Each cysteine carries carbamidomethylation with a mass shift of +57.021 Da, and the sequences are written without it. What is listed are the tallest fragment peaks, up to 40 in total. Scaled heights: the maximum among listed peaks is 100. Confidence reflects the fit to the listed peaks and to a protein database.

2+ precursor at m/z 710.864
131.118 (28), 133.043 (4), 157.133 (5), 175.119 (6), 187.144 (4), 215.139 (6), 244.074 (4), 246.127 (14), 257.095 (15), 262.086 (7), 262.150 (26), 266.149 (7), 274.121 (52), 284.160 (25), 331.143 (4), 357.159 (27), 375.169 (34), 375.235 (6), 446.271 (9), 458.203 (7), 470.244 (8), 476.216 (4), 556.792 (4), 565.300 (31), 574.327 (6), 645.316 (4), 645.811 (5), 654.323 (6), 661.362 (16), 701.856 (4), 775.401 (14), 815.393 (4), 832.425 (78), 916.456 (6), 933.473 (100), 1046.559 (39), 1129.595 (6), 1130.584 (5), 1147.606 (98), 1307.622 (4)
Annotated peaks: 175.119 is y1+ +R | 262.150 is y2+ +S | 375.235 is y3+ +I | 446.271 is y4+ +A | 574.327 is y5+ +Q | 661.362 is y6+ +S | 775.401 is y7+ +N | 832.425 is y8+ +G | 933.473 is y9+ +T | 1046.559 is y10+ +L | 1147.606 is y11+ +T | 654.323 is y12++ +C | 274.121 is b2+ +IC | 375.169 is b3+ +T | 815.393 is y8-NH3+ | 1129.595 is y11-H2O+ | 1130.584 is y11-NH3+ | 565.300 is y11-H2O++ | 645.316 is y12-H2O++ | 645.811 is y12-NH3++ | 357.159 is b3-H2O+ | 470.244 is b4-H2O+ | 246.127 is a2+ | 701.856 is precursor-H2O++ | 187.144 is int(TL-CO) | 215.139 is int(TL) | 244.074 is int(CT-H2O) | 262.086 is int(CT) | 476.216 is int(CTLT) | 133.043 is immonium C(cam)
Best hit: ICTLTGNSQAISR, 0.99
Modified residues: only the fixed ones
Molecular formula: C57H101N19O21S
Share of listed intensity explained: 86%
Source protein: K Homology domain-containing protein (NEZAVI_LOCUS4686, A0A9P0H3E7)
Residues: 136-148
Observed mass: 1419.713 Da

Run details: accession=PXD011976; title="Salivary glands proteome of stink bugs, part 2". The material is from Nezara viridula. Recorded for this sample: material: salivary glands; sex and stage: mature female; extract: soluble protein extract, trypsin digest. The proteins were cleaved with trypsin. These spectra were measured on Q Exactive Plus.